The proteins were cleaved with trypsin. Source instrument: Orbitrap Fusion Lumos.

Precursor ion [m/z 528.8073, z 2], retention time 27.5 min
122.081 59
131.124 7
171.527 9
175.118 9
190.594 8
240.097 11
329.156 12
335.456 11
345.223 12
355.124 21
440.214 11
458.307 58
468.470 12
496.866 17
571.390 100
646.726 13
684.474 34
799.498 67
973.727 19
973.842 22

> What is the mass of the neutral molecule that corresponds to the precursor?
1055.600 Da, obtained as 2 × (m/z − 1.00728).

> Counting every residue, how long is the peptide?
Residue count: 9.

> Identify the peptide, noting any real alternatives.
EQDILLVAR, confident

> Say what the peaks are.
- y1, 175.118
- b2-H2O, 240.097
- y3, 345.223
- b3-H2O, 355.124
- y4, 458.307
- y5, 571.390
- y6, 684.474
- y7, 799.498